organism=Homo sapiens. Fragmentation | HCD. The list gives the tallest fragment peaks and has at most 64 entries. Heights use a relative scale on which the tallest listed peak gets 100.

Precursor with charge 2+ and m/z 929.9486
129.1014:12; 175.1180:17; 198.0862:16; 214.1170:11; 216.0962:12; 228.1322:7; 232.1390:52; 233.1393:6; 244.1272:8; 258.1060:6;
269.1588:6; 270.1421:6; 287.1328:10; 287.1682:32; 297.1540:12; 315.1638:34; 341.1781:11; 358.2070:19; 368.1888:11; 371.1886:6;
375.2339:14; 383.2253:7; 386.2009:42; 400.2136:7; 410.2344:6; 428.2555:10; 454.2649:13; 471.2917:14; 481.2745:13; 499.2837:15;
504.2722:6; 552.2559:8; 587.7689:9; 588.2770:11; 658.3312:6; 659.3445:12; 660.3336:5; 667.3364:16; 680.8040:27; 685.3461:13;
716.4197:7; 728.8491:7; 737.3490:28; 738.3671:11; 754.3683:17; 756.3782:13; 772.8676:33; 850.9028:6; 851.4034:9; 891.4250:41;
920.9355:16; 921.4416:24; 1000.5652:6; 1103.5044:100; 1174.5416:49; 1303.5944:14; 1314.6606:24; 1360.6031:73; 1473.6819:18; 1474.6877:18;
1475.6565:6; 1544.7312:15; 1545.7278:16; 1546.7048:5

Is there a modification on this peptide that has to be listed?
None to report.

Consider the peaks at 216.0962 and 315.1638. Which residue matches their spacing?
The distance between the peaks is 99.0676, which fits the residue mass of valine (V), 99.0684.

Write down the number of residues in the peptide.
The peptide is 18 residues long.

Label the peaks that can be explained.
175.1180 y1 +R
375.2339 y3 +SL
504.2722 y4 +E
667.3364 y5 +Y
754.3683 y6 +S
891.4250 y7 +H
1103.5044 y9 +PD
552.2559 y9++
1174.5416 y10 +A
587.7689 y10++
1360.6031 y12 +GE
680.8040 y12++
1473.6819 y13 +L
737.3490 y13++
1544.7312 y14 +A
772.8676 y14++
850.9028 y16++ +GV
216.0962 b3 +ASG
315.1638 b4 +V
386.2009 b5 +A
499.2837 b6 +L
685.3461 b8 +GE
756.3782 b9 +A
358.2070 y3-NH3
198.0862 b3-H2O
297.1540 b4-H2O
368.1888 b5-H2O
481.2745 b6-H2O
738.3671 b9-H2O
287.1682 a4
471.2917 a6
920.9355 p-H2O++
228.1322 internal GVA
244.1272 internal SGV
258.1060 internal GEA
371.1886 internal ALGE
851.4034 y16++ isotope
921.4416 p-H2O++ isotope
1474.6877 y13 isotope
1545.7278 y14 isotope

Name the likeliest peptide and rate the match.
ASGVALGEAPDHSYESLR
Match confidence: secure
Other possibilities: none in contention

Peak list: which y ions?
y1, y3, y4, y5, y6, y7, y9, y10, y12, y13, y14 and y16.

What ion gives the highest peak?
The peak at m/z 1103.5044 comes from y9, that is, the last 9 residues (PDHSYESLR), charge 1+.

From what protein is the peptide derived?
Delta(3,5)-Delta(2,4)-dienoyl-CoA isomerase, mitochondrial (ECH1, Q13011), residues 42 to 59.

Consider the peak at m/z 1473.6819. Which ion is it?
m/z 1473.6819 is y13: the last 13 residues (LGEAPDHSYESLR), charge 1+.